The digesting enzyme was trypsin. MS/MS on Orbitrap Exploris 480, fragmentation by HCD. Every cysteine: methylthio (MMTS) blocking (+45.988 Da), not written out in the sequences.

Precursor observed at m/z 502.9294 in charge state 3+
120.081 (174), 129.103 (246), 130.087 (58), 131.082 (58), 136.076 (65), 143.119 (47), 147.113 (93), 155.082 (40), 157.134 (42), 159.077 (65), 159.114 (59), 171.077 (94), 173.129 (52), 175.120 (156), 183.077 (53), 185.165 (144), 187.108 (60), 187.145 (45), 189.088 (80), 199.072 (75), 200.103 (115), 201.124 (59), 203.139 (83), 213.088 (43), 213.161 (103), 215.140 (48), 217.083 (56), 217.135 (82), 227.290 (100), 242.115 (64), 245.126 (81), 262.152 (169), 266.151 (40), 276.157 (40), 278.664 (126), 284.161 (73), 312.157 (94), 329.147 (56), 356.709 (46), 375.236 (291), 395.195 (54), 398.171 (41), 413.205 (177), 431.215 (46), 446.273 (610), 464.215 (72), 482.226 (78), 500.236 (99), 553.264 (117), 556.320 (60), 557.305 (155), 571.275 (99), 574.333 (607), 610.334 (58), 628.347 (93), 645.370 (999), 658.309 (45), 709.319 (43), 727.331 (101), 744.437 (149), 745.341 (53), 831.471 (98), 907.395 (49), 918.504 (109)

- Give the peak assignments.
  175.120 y(1), 262.152 y(2), 375.236 y(3), 446.273 y(4), 574.333 y(5), 645.370 y(6), 744.437 y(7), 831.471 y(8), 918.504 y(9), 217.083 b(2), 431.215 b(4), 245.126 y(2)-NH3, 556.320 y(5)-H2O, 557.305 y(5)-NH3, 278.664 y(5)-H2O++, 628.347 y(6)-NH3, 199.072 b(2)-H2O, 312.157 b(3)-H2O, 413.205 b(4)-H2O, 500.236 b(5)-H2O, 571.275 b(6)-H2O, 658.309 b(7)-H2O, 745.341 b(8)-H2O, 189.088 a(2), 131.082 int. SA-CO, 159.077 int. SA, 159.114 int. SV-CO, 173.129 int. SI-CO, 187.108 int. SV, 187.145 int. IT-CO, 200.103 int. AQ, 201.124 int. SI, 215.140 int. IT

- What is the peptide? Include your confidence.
  ESITSASSVAQALSR, 99%

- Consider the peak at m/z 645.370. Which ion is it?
  m/z 645.370 is identified as y(6), representing the last 6 residues (AQALSR), charge 1+.

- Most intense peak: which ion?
  m/z 645.370, ion y(6), the last 6 residues (AQALSR), charge 1+.

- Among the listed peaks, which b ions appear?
  b2 and b4.